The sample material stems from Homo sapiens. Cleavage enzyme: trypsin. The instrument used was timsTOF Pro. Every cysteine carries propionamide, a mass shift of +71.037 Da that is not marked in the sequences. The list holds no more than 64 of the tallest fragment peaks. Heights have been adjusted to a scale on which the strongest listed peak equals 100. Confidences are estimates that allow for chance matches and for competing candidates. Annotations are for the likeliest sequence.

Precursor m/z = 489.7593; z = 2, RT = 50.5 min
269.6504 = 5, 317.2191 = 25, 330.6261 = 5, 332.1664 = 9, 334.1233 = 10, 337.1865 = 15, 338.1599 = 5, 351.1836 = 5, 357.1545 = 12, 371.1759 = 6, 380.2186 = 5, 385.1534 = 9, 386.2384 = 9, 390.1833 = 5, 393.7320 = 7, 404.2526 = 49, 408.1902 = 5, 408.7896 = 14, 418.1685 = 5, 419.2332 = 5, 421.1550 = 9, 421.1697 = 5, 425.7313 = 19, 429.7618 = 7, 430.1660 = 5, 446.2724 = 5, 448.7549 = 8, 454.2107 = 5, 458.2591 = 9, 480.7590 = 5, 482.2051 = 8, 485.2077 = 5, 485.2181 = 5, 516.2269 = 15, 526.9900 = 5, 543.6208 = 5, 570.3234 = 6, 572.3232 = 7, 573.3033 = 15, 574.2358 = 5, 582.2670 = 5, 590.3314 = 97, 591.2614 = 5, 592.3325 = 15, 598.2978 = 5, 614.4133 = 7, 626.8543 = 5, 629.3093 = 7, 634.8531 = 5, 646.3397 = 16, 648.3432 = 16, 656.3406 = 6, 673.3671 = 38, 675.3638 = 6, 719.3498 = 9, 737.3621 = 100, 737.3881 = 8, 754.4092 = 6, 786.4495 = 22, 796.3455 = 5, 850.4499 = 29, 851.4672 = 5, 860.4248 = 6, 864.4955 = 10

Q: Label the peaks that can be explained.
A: 317.2191 y3+ +LGK, 404.2526 y4+ +S, 590.3314 y5+ +W, 737.3621 y6+ +M[Oxidation], 850.4499 y7+ +L, 425.7313 y7++, 386.2384 y4-H2O+, 572.3232 y5-H2O+, 573.3033 y5-NH3+, 673.3671 y6-CH4SO+, 719.3498 y6-H2O+, 786.4495 y7-CH4SO+, 393.7320 y7-CH4SO++, 371.1759 b4-H2O+, 598.2978 b6-CH4SO+, 480.7590 p-H2O++, 332.1664 int. ALM[Oxidation], 334.1233 int. M[Oxidation]W, 421.1550 int. M[Oxidation]WS

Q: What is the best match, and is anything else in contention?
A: GALM[Oxidation]WSLGK (very high, 99%)